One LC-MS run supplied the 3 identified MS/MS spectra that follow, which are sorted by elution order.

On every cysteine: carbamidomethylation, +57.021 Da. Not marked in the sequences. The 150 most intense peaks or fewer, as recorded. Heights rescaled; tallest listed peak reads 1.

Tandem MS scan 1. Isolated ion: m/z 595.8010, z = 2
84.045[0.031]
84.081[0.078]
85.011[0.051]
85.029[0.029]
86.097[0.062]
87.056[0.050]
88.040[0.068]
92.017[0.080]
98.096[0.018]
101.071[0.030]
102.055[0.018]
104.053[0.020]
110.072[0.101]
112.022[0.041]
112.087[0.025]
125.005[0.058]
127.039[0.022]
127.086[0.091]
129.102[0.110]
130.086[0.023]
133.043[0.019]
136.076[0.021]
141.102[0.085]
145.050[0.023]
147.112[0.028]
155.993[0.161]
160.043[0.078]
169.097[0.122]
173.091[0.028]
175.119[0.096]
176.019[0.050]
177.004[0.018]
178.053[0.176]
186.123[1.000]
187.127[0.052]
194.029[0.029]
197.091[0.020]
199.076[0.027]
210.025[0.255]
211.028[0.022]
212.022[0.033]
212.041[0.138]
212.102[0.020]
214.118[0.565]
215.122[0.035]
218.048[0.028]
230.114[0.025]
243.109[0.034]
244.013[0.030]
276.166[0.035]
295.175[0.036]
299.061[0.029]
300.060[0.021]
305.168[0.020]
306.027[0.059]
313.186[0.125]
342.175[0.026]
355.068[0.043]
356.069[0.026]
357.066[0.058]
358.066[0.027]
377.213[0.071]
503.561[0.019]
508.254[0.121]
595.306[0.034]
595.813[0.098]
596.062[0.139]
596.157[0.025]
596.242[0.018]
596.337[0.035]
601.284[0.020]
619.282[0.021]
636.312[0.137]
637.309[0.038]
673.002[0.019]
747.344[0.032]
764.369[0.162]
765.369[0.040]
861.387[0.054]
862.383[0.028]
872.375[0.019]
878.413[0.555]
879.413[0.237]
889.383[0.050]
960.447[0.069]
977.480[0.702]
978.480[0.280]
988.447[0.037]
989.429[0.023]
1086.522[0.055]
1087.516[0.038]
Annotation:
y1 +R 175.12
y2 +T 276.17
y3 +T 377.21
y4 +M 508.25
y5 +Q 636.31
y6 +Q 764.37
y7 +N 878.41
y8 +V 977.48
b2 +NV 214.12
b3 +V 313.19
y5-17 619.28
y6-17 747.34
y7-17 861.39
y8-17 960.45
b2-17 197.09
b3-18 295.18
a1 87.06
a2 186.12
internal NQ 243.11
internal VNQ 342.18
imm. Q-17 84.05
imm. Q 101.07
imm. M 104.05
imm. R-17 112.09
a2 M+1 187.13
b2 M+1 215.12
y6 M+1 765.37
y7-17 M+1 862.38
y7 M+1 879.41
y8 M+1 978.48
Possible sequences:
- NVVNQQMTTR	99%
Modifications: none; Molecular formula: C47H83N17O17S; Calculated mass: 1189.5874 Da; Mass error: +0.1 ppm; Source protein: Ryanodine receptor (RyR, Q24498); Location: 1471-1480

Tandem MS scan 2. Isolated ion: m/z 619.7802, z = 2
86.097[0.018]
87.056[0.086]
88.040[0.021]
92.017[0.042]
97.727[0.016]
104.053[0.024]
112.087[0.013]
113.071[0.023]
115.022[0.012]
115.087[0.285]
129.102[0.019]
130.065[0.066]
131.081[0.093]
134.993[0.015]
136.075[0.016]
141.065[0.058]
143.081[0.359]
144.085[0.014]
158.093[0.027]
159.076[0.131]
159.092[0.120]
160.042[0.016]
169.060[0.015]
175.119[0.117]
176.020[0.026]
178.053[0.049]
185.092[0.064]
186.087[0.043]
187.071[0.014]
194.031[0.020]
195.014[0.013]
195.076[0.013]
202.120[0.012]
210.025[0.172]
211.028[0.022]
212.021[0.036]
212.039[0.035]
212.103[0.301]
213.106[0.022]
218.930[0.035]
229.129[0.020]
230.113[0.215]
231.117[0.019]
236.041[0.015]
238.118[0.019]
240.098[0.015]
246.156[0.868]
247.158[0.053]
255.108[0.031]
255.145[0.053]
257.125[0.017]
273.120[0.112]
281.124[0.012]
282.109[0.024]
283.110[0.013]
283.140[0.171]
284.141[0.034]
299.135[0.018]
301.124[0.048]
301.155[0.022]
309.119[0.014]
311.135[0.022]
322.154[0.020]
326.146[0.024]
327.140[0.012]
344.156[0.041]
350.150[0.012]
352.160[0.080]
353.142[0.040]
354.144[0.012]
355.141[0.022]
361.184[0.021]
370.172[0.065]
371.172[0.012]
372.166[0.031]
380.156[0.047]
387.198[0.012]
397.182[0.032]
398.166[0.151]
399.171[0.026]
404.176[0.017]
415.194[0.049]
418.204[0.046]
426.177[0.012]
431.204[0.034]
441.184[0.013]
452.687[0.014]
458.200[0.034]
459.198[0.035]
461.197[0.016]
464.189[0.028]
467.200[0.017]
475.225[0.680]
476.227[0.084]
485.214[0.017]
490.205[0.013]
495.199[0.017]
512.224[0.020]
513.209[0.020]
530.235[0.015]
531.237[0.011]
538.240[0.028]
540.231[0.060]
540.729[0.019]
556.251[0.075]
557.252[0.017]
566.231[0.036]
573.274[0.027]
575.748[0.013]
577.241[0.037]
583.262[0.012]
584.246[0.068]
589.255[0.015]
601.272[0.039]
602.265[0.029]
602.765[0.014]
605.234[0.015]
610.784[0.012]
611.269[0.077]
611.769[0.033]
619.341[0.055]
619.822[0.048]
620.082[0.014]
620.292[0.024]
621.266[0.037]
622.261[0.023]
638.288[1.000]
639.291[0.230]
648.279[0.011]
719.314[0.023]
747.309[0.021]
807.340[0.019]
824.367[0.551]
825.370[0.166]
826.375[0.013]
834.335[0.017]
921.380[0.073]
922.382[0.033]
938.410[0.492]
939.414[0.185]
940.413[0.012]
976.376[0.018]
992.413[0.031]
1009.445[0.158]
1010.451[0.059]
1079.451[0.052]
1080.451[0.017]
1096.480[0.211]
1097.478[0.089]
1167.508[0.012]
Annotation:
y1 +R 175.12
y2 +A 246.16
y3 +D 361.18
y4 +G 418.20
y5 +G 475.23
y6 +Y 638.29
y7 +W 824.37
y8 +N 938.41
y9 +A 1009.45
y10 +S 1096.48
y11 +A 1167.51
b2 +AA 143.08
b3 +S 230.11
b5 +AN 415.19
b6 +W 601.27
y1-17 158.09
y2-17 229.13
y3-17 344.16
y5-17 458.20
y6-17^2+ 311.14
y7-17 807.34
y7-17^2+ 404.18
y8-17 921.38
y8-17^2+ 461.20
y9-17 992.41
y10-17 1079.45
y10-17^2+ 540.23
y11-17^2+ 575.75
b3-18 212.10
b4-18 283.14
b5-18 397.18
b5-17 398.17
b6-18 583.26
b6-17 584.25
b7-17 747.31
b10-17 976.38
a2 115.09
a3 202.12
a5 387.20
a6 573.27
precursor-17^2+ 611.27
internal AS-28 131.08
internal AS-18 141.07
internal AS 159.08
internal AN 186.09
internal DA 187.07
internal SAN-18 255.11
internal SAN 273.12
internal WY-28 322.15
internal WY 350.15
internal ANW 372.17
internal SANW 459.20
internal NWY 464.19
imm. N 87.06
imm. D 88.04
imm. R-17 112.09
imm. Y 136.08
imm. W 159.09
b2 M+1 144.09
b3-18 M+1 213.11
b3 M+1 231.12
y2 M+1 247.16
b4-18 M+1 284.14
b5-17 M+1 399.17
y5 M+1 476.23
y10-17^2+ M+1 540.73
precursor-17^2+ M+1 611.77
y6 M+1 639.29
y7 M+1 825.37
y7 M+2 826.38
y8-17 M+1 922.38
y8 M+1 939.41
y8 M+2 940.41
y9 M+1 1010.45
y10-17 M+1 1080.45
y10 M+1 1097.48
Possible sequences:
- AASANWYGGDAR	99%
Modifications: none; Molecular formula: C53H75N17O18; Calculated mass: 1237.5476 Da; Mass error: -1.4 ppm; Source protein: AT02348p (UQCR-C2, Q9VV75); Location: 237-248

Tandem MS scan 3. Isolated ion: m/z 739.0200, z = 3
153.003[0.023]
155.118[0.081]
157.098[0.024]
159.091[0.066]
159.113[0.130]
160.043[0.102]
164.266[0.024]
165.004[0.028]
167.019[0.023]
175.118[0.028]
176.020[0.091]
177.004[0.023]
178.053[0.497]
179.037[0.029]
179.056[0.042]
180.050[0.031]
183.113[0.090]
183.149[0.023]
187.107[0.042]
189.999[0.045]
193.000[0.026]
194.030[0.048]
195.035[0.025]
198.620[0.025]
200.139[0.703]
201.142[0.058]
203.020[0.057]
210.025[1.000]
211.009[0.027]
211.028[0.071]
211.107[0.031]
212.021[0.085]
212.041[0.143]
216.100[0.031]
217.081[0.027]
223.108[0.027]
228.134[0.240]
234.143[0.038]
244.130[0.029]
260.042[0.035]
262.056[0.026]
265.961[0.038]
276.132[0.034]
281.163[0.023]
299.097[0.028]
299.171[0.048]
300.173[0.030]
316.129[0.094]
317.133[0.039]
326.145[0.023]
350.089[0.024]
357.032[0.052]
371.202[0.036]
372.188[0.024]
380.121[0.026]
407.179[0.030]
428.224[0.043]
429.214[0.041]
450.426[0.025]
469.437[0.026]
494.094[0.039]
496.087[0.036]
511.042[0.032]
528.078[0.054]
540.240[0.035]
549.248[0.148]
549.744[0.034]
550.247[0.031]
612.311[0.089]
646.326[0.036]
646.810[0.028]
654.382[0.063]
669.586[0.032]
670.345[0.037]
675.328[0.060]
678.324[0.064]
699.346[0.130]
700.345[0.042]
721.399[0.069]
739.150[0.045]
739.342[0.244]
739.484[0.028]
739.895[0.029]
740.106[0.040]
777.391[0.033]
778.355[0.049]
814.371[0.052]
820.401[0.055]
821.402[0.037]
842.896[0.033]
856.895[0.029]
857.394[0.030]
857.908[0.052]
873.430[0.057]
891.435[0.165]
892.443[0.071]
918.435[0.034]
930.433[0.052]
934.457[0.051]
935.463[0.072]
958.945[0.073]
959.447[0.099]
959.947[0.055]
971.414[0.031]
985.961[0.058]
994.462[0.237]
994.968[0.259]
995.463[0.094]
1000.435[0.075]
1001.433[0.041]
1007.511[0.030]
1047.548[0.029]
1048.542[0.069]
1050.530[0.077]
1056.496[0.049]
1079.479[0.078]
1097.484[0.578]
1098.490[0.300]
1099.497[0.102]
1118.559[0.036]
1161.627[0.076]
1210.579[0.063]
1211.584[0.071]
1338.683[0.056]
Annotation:
y2 +SK 234.14
y3 +H 371.20
y4 +G 428.22
y6 +PS 612.31
y7 +S 699.35
y8 +D 814.37
y10 +GE 1000.44
y11 +P 1097.48
y11^2+ 549.25
y12 +L 1210.58
y13 +K 1338.68
y16^2+ +MQD 856.90
y17^2+ +F 930.43
y18^2+ +G 958.95
y19^2+ +A 994.46
b2 +NI 228.13
b3 +A 299.17
b10 1118.56
y11-18 1079.48
y11-18^2+ 540.24
y19-17^2+ 985.96
b2-17 211.11
b3-18 281.16
a2 200.14
internal AGF 276.13
internal QDK 372.19
a2 M+1 201.14
y7 M+1 700.35
y16^2+ M+1 857.39
y18^2+ M+1 959.45
y18^2+ M+2 959.95
y19^2+ M+1 994.97
y19^2+ M+2 995.46
y10 M+1 1001.43
y11 M+1 1098.49
y11 M+2 1099.50
y12 M+1 1211.58
Possible sequences:
- NIAGFMQDKLPGEDSPSGHSK	99%
Modifications: none; Molecular formula: C94H147N27O33S; Calculated mass: 2214.0375 Da; Mass error: +0.3 ppm

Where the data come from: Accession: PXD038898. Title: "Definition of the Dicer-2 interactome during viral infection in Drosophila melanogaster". Organism: Drosophila melanogaster. The study maps in vivo protein partners of Dicer-2 in adult fruit flies by anti-GFP immunoprecipitation and mass spectrometry. Dicer-2 null flies complemented with wild-type, helicase-mutant or RNase III-mutant GFP::Dicer-2 were compared with control lines (wild-type and GFP-expressing) after mock (TRIS) or Drosophila C virus injection, in triplicate. Recorded for this sample: material: whole adult flies; extract: anti-GFP immunoprecipitate. Digestion: trypsin. Source instrument: Q Exactive.